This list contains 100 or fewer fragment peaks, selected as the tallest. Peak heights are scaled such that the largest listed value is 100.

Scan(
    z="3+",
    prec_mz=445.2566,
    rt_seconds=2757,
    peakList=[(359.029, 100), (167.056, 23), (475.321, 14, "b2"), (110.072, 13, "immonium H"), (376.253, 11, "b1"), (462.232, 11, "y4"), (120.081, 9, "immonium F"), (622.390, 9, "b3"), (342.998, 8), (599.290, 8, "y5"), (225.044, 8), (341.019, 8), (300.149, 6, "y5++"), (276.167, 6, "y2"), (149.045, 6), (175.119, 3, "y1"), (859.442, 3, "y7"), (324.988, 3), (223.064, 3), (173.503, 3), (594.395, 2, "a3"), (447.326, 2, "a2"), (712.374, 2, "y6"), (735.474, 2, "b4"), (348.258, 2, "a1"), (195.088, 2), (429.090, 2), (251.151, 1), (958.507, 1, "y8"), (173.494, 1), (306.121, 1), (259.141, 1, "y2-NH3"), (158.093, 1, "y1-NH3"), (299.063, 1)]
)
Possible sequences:
* (tmtpro)-AVFLHGETR	0.99
Modifications: a TMTpro tag on the N-terminus
Calculated mass: 1332.7475 Da
Explained intensity: 39%
Cleavages seen: 7 of 8
Protein match: Ribonuclease P protein subunit p30 (Rpp30, O88796)
Organism: Mus musculus
Precursor neutral mass: 1332.748 Da

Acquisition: The sample analysed here came from Mus musculus. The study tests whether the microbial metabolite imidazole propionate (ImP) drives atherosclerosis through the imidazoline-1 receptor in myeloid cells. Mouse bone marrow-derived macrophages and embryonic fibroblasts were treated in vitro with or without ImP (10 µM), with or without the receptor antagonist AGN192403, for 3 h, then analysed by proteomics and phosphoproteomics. Proteins were cut into peptides with trypsin. Recorded with HCD fragmentation (instrument: Orbitrap Fusion).